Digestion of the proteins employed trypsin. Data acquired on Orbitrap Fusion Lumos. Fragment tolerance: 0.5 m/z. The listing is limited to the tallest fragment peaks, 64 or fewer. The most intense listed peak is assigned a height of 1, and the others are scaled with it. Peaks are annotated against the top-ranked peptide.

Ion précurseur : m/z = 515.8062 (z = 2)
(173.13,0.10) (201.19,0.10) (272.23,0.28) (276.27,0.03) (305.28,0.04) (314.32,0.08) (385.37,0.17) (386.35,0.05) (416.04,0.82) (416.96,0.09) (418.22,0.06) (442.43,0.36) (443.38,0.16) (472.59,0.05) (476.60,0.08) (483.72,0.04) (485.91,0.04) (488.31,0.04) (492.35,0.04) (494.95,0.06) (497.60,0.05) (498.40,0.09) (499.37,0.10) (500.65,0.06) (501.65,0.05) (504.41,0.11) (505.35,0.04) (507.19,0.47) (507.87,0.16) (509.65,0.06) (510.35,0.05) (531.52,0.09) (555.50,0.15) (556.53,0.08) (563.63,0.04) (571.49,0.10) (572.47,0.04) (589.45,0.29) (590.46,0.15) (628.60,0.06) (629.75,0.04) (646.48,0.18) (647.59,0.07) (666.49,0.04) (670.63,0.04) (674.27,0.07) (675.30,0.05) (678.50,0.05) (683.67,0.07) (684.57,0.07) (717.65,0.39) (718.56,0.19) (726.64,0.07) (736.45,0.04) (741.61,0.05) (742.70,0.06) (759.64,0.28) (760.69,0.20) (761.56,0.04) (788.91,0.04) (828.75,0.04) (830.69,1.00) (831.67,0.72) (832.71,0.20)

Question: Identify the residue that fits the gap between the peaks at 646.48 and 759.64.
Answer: Measured gap 113.16 versus residue mass 113.08: a match to leucine or isoleucine (L/I).

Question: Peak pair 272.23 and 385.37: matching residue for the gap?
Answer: The step is 113.14; leucine or isoleucine (L/I) has residue mass 113.08 and matches it.

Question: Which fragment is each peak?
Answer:
272.23  y2 +PR
385.37  y3 +L
442.43  y4 +G
555.50  y5 +L
683.67  y6 +Q
830.69  y7 +F
416.04  y7 2+
201.19  b2 +SI
589.45  b5 +FQL
646.48  b6 +G
759.64  b7 +L
666.49  y6-NH3
571.49  b5-H2O
741.61  b7-H2O
173.13  a2
507.19  p-H2O 2+
386.35  y3 13C
590.46  b5 13C
647.59  b6 13C

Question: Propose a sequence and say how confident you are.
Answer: SIFQLGLPR
Assignment confidence: 99%

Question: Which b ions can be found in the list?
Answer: b2, b5, b6 and b7.

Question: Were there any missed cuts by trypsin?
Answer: No site was missed.

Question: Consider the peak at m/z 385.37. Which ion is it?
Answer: Peak at m/z 385.37, assigned y3: the last 3 residues (LPR), charge 1+.

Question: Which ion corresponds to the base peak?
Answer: What appears at m/z 830.69 is y7, namely the last 7 residues (FQLGLPR), charge 1+.